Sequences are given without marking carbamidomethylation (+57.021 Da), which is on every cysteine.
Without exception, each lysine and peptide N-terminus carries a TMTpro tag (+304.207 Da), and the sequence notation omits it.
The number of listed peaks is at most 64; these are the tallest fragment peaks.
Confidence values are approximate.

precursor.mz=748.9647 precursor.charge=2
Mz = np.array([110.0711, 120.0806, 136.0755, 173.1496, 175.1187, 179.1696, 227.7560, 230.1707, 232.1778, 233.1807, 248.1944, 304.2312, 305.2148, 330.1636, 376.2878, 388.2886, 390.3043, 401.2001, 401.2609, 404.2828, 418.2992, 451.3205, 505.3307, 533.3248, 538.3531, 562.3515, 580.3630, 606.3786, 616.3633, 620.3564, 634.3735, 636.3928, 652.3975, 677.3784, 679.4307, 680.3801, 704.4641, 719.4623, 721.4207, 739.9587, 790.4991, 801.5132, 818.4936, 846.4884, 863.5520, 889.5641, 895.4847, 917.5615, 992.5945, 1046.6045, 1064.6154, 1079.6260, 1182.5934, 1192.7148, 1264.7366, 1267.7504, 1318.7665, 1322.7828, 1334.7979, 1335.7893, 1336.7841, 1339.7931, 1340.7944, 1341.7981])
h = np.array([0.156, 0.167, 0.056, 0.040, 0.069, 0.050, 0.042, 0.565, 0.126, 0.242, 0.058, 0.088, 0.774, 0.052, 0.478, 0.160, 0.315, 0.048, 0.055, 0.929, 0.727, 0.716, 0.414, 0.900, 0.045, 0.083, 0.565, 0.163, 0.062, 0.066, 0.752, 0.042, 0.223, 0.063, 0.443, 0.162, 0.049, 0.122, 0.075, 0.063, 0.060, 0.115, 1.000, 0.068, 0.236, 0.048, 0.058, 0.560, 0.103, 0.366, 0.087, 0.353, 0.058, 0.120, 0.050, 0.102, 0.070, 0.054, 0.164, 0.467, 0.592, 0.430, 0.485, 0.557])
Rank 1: LSELAVEK
Confidence: firm, 98%
Modifications: only the fixed ones
Calculated monoisotopic mass: 1495.9107 Da
Matched intensity: 48%
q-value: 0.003
Protein's organism: Homo sapiens
Matched peaks:
818.4936  b5
305.2148  intact tag
634.3735  b3
418.2992  b1
451.3205  y1
580.3630  y2
917.5615  b6
679.4307  y3
505.3307  b2
1046.6045  b7
1079.6260  y7
390.3043  a1
863.5520  y5
606.3786  a3
992.5945  y6
562.3515  y2-H2O
739.9587  parent-H2O²⁺
616.3633  b3-H2O
790.4991  a5
330.1636  int(SEL)
401.2001  int(SELA)
889.5641  a6

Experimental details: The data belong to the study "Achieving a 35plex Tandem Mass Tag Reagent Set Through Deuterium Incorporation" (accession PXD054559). Sample: Homo sapiens. Digest: trypsin. Spectra were acquired by HCD fragmentation.